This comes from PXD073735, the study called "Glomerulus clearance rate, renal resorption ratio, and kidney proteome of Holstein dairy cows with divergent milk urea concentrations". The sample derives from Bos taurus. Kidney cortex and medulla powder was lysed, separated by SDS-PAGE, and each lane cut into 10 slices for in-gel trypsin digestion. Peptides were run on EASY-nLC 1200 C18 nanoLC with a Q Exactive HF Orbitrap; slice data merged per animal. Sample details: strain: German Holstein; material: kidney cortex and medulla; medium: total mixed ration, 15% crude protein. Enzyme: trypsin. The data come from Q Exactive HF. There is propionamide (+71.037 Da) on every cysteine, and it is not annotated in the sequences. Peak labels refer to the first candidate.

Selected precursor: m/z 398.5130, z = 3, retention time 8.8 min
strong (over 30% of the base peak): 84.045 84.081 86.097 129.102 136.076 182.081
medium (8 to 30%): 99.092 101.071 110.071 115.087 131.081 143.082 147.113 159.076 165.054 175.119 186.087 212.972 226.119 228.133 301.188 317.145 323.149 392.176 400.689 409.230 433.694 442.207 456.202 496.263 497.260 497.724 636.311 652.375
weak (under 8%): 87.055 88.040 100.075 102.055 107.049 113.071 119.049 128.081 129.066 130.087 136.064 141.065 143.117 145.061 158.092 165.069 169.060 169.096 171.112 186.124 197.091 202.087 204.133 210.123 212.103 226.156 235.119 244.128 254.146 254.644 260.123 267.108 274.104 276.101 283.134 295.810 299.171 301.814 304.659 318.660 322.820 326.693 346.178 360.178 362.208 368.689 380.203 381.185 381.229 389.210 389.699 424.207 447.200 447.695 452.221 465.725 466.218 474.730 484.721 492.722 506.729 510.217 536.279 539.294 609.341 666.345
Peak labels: y1 +Y (182.081); y2 +T (283.134); b2 +TG (159.076); b3 +D (274.104); b6 +KPH (636.311); b6²⁺ (318.660); b7²⁺ +M(ox) (392.176); b8²⁺ +Q (456.202); b9²⁺ +T (506.729); b2-H2O (141.065); b8-H2O²⁺ (447.200); b8-NH3²⁺ (447.695); b9-H2O²⁺ (497.724); a2 (131.081); imm. Q-NH3 (84.045); imm. K-NH3 (84.081); imm. D (88.040); imm. Q (101.071); imm. H (110.071); imm. Y (136.076)
Candidate sequences:
  TGDKPHM(ox)QTY | secure
Modifications: oxidation on M7
Theoretical neutral mass: 1192.5183 Da
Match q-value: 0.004
Protein: Succinate dehydrogenase [ubiquinone] iron-sulfur subunit, mitochondrial (SDHB, Q3T189)
Measured neutral mass: 1192.517 Da
Residues the ladder does not order: T1-G2, K4-H6